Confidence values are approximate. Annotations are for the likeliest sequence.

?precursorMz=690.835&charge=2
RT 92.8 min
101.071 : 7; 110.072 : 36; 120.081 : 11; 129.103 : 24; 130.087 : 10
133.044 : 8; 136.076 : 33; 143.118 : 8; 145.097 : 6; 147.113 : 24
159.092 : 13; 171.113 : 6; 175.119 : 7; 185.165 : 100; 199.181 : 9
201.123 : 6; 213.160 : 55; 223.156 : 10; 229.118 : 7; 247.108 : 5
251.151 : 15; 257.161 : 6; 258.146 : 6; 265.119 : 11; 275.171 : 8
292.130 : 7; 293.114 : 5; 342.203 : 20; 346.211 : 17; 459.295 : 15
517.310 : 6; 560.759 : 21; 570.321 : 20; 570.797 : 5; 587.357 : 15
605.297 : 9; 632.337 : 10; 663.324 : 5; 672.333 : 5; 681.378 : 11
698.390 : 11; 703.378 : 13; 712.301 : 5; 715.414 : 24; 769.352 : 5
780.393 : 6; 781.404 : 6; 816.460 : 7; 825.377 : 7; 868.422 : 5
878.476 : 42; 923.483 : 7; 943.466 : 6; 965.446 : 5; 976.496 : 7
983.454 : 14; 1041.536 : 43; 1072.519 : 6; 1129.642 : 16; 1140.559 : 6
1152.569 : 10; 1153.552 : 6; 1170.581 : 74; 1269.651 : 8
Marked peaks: 147.113: y1, 769.352: y7, 868.422: y8, 983.454: y9, 560.759: y10++, 129.103: y1-H2O, 130.087: y1-NH3, 201.123: y2-NH3, 965.446: y9-H2O, 110.072: immonium H, 120.081: immonium F, 136.076: immonium Y
Peptide matches:
#1 FLHDVGEYMAAK (prob. 0.90)
Chemical formula: C63H93N15O18S; From protein: tRNA-dihydrouridine(47) synthase [NAD(P)(+)] (DUS3L, A0A8V1A9N7); Residues: 139-150; Organism: Gallus gallus; Neutral mass: 1379.655 Da; Order taken from the database: F1-L2, G6-A11

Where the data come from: Experimental condition: organism: Gallus gallus; fraction: high-pH fraction 7. Digestion of the proteins employed trypsin. Precursors were fragmented using HCD; instrument: Q Exactive.